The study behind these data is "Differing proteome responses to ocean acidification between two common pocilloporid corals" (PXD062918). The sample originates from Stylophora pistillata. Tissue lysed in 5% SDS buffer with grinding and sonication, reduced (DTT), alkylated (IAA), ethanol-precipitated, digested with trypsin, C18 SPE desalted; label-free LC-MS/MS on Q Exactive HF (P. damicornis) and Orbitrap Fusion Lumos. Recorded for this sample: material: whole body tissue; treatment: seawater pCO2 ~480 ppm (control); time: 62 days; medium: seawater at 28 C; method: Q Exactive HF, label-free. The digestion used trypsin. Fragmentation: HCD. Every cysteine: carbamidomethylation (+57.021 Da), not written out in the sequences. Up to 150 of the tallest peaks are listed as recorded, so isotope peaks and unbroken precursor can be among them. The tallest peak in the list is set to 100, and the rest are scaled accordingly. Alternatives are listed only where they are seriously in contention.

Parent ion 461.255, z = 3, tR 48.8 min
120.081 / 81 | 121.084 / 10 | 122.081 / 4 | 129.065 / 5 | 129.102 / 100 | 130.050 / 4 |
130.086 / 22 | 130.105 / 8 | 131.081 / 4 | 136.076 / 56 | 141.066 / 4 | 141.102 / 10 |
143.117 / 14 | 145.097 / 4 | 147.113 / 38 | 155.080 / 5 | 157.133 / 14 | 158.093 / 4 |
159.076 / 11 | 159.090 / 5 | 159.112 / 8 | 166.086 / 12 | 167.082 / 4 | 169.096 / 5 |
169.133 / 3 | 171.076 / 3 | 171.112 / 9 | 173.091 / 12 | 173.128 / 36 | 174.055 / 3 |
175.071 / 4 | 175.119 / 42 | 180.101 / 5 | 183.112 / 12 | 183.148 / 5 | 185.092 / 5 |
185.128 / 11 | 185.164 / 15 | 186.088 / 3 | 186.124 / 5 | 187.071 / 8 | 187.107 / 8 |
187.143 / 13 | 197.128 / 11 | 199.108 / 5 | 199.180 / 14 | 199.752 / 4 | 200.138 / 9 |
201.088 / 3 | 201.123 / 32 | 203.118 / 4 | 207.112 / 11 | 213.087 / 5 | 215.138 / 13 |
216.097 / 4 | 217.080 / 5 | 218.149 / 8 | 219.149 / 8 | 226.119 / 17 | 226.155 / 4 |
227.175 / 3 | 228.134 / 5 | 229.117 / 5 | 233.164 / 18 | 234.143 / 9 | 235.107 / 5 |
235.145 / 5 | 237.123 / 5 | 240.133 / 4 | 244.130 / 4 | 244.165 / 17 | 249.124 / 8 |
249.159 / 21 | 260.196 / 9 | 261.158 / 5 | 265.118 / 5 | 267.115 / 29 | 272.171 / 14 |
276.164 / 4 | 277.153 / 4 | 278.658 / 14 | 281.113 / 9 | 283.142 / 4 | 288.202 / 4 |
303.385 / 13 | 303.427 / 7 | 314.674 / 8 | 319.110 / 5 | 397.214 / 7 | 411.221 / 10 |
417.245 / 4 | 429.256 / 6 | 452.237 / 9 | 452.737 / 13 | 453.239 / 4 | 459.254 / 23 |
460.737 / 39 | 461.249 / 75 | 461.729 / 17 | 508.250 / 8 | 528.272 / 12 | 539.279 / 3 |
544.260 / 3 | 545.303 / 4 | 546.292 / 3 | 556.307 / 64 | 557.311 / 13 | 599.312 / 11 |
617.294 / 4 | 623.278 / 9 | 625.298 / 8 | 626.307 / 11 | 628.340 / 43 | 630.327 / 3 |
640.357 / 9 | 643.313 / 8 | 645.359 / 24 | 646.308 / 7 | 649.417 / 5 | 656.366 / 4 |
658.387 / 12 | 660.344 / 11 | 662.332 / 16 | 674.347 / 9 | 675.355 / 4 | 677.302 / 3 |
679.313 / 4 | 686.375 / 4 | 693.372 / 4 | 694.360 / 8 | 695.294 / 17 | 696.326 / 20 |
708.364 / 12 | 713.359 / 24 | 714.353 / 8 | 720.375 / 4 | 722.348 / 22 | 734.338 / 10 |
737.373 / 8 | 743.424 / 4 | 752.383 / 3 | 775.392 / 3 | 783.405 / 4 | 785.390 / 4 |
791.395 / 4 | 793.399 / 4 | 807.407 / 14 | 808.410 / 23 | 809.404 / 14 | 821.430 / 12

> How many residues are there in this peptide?
Length: 13 residues.

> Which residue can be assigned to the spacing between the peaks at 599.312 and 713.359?
The residue matching the gap of 114.047 is asparagine (N), residue mass 114.043.

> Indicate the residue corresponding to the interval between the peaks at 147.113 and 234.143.
The gap comes to 87.030. The residue that fits is serine (S), residue mass 87.032.

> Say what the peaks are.
mz,ion
147.113,y1 +K
234.143,y2 +S
459.254,y4 +PQ
556.307,y5 +P
278.658,y5++
186.124,b2 +KG
528.272,b5 +NID
599.312,b6 +A
713.359,b7 +N
129.102,y1-H2O
130.086,y1-NH3
173.091,y3-NH3++
539.279,y5-NH3
169.096,b2-NH3
283.142,b3-NH3
696.326,b7-NH3
272.171,a3
461.249,p+++
130.105,y1-H2O isotope
557.311,y5 isotope

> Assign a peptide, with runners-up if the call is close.
KGNIDANIPPQSK, 99%

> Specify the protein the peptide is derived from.
peptidylprolyl isomerase (FKBP3, A0A2B4RSH9), residues 210 to 222.

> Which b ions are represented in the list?
b2, b5, b6 and b7.

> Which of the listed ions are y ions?
y1, y2, y4 and y5.

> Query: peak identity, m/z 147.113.
Ion: y1. m/z: 147.113. Corresponds to the last residue (K), charge 1+.